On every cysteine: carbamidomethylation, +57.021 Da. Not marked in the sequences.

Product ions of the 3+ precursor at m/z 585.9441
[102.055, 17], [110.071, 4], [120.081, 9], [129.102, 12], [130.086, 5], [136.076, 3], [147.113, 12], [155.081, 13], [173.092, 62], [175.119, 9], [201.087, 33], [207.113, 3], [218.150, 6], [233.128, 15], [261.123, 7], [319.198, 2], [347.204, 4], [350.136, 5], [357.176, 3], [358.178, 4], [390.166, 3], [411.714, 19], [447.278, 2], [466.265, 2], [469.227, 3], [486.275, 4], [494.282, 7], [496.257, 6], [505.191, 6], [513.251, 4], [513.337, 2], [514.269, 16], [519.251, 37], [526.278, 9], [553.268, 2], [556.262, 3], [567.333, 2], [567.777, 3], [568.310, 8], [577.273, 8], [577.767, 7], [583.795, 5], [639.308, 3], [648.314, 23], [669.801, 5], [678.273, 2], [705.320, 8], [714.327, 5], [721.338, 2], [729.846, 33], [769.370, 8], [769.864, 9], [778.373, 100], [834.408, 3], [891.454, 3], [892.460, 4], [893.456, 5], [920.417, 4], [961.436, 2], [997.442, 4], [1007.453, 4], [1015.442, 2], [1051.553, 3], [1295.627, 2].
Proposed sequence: AEPYEDGKRDEFTAK (confident, 99%)
Modified residues: none
Monoisotopic mass: 1754.8111 Da
Mass error: -0.4 ppm
Backbone bonds with an ion: 9 of 14
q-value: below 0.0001
Neutral mass: 1754.810 Da
Residues whose order the peaks leave open: A1-E2, G7-E11
Identified fragments: {"147.113": "y1+", "218.150": "y2+", "319.198": "y3+", "466.265": "y4+", "1051.553": "y9+", "526.278": "y9++", "583.795": "y10++", "1295.627": "y11+", "648.314": "y11++", "729.846": "y12++", "778.373": "y13++", "519.251": "y13+++", "201.087": "b2+", "129.102": "y1-H2O+", "130.086": "y1-NH3+", "639.308": "y11-H2O++", "721.338": "y12-NH3++", "769.370": "y13-H2O++", "769.864": "y13-NH3++", "173.092": "a2+", "233.128": "PY-CO internal", "261.123": "PY internal", "390.166": "EPY internal", "505.191": "PYED internal", "102.055": "imm(E)", "120.081": "imm(F)", "136.076": "imm(Y)"}
Likely interfering peptide: FSDVNDYRR, 2+, precursor 586.28. Ions: y1+ 175.119, b3+ 350.136, y3+ 494.282, b6+ 678.273, b8+ 997.442

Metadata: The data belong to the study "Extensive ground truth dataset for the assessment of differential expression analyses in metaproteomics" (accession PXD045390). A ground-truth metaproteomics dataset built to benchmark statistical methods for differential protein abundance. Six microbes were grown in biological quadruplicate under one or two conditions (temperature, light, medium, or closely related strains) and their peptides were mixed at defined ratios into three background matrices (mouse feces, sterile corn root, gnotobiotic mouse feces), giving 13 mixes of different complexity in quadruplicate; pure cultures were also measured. Cleavage enzyme: trypsin. Instrument: Orbitrap Exploris 480 (fragmentation by HCD).